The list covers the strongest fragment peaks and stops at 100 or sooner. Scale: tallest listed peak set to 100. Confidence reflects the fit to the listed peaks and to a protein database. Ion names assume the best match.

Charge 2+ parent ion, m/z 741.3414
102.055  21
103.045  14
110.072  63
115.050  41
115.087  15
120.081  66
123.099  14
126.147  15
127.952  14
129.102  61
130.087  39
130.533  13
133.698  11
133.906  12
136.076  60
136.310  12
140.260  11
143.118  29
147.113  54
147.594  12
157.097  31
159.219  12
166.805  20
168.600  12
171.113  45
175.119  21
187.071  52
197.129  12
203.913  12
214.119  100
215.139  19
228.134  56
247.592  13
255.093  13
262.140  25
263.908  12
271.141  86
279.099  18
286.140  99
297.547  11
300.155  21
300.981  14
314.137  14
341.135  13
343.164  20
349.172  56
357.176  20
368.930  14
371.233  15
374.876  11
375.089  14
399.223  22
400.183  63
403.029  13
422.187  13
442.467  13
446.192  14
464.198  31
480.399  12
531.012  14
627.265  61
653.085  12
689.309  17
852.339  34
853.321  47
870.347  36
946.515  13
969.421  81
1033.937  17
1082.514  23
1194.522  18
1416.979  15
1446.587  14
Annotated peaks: {"y1": 147.113, "y2": 262.140, "y3": 349.172, "y4": 464.198, "y5": 627.265, "y7": 870.347, "y8": 969.421, "b1": 115.050, "b2": 214.119, "b3": 271.141, "b4": 400.183, "y1-18": 129.102, "y1-17": 130.087, "y4-18": 446.192, "y7-18": 852.339, "y7-17": 853.321, "y10-17": 1194.522, "internal VG": 157.097, "internal GE": 187.071, "internal VQ": 228.134, "internal DY": 279.099, "internal VGE": 286.140, "internal GEI": 300.155, "internal VQD": 343.164, "internal VGEI": 399.223, "imm(E)": 102.055, "imm(Y)": 136.076}
Suggested sequence: (+43.01)-AVGEIVQDYDSDK
Confidence in the match: 0.99
Next best: none
Elemental formula: C62H96N16O26 | Calculated monoisotopic mass: 1480.6682 Da | Error: +0.1 ppm | Backbone bonds with an ion: 11 of 12 | Protein: Copine-8 (CPNE8, Q86YQ8) | Neutral mass: 1480.668 Da | Order not fixed by the main ion series: Q7-D8

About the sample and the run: Species of origin: Homo sapiens. Experimental condition: clinical group: histologically normal; time: adult; material: monocytes; extract: basic reversed-phase peptide fractionation; method: basic reversed-phase fractionation, LTQ Orbitrap Velos; fraction: 12. Protease for the digest: trypsin. Fragmentation was done with HCD.